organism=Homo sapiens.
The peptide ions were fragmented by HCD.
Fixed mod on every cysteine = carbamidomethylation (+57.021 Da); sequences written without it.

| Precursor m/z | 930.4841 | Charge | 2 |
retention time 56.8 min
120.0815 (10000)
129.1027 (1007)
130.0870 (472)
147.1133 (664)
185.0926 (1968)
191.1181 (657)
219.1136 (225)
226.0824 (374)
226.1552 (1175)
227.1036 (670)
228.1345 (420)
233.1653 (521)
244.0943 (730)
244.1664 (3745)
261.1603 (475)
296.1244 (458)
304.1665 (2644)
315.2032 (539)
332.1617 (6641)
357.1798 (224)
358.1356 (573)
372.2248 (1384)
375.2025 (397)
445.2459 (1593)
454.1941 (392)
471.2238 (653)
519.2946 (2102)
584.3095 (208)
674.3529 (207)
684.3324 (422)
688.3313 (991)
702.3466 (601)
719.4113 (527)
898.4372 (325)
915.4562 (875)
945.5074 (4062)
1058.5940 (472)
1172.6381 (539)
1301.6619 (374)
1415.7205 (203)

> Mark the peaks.
F immonium at 120.0815, y1-H2O at 129.1027, y1-NH3 at 130.0870, y1 at 147.1133, b2 at 185.0926, AF-CO internal at 191.1181, AF internal at 219.1136, NE-H2O internal at 226.0824, y2-H2O at 226.1552, PE internal at 227.1036, LN internal at 228.1345, FL-CO internal at 233.1653, NE internal at 244.0943, y2 at 244.1664, FL internal at 261.1603, a3 at 304.1665, y3 at 315.2032, b3 at 332.1617, LNE internal at 357.1798, NEN internal at 358.1356, y4 at 372.2248, FLN internal at 375.2025, b4 at 445.2459, LNEN internal at 471.2238, y5 at 519.2946, b6 at 688.3313, y7 at 719.4113, b8-NH3 at 898.4372, b8 at 915.4562, y9 at 945.5074, y10 at 1058.5940, y11 at 1172.6381, y13 at 1415.7205

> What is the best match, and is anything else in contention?
[+42.0106]-AAFLNENLPESIFGAPK
Confidence: 0.99

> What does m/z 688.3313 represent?
m/z 688.3313 is due to b6, that is, the first 6 residues (AAFLNE), charge 1+.

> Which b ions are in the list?
b2, b3, b4, b6 and b8.